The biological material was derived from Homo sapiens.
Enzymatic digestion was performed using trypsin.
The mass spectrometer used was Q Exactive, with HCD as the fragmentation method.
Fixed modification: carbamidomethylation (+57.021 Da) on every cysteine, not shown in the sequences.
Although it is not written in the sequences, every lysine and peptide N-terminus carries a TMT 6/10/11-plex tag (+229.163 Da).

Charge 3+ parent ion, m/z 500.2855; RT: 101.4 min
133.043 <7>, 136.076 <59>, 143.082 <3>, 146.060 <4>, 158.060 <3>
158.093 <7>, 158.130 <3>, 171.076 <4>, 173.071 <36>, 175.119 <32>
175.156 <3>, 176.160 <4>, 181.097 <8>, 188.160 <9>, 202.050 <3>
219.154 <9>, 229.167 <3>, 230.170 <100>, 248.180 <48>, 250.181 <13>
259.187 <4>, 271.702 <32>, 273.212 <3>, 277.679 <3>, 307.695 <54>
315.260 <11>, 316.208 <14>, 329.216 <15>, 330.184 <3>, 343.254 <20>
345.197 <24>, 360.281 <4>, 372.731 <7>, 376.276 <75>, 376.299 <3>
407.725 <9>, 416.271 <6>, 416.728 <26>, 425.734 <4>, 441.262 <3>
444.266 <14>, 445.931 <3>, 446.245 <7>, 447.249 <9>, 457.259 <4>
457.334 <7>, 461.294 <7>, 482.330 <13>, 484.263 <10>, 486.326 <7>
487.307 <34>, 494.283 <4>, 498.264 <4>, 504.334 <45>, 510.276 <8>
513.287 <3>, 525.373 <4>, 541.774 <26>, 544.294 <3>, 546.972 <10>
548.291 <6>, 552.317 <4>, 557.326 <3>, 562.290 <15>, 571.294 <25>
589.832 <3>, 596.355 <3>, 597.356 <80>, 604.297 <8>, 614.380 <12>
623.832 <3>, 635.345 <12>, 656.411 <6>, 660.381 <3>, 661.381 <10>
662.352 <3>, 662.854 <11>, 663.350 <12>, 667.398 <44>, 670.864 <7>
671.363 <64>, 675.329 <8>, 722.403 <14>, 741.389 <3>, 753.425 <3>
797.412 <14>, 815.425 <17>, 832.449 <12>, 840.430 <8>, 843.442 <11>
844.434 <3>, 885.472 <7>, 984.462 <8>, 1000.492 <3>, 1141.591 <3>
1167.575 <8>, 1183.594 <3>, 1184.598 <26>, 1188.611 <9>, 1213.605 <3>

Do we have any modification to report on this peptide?
The answer is yes: dioxidation on W4.

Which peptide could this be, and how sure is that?
IRDW(diox)YQK
Certainty: 90%

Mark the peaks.
- Y immonium, 136.076
- cleaved tag, 230.170
- b(2)(2+), 250.181
- b(3)(2+), 307.695
- a(1), 315.260
- b(1), 343.254
- y(1), 376.276
- b(4)-H2O(2+), 407.725
- b(4)(2+), 416.728
- b(2)-NH3, 482.330
- y(2)-H2O, 486.326
- y(2)-NH3, 487.307
- prec-H2O(3+), 494.283
- b(5)(2+), 498.264
- y(2), 504.334
- b(6)(2+), 562.290
- b(3)-NH3, 597.356
- b(3), 614.380
- y(3), 667.398
- b(4)-NH3, 815.425
- b(4), 832.449
- y(4), 885.472
- y(5), 1000.492

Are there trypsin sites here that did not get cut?
Yes: after R2 (1 in all).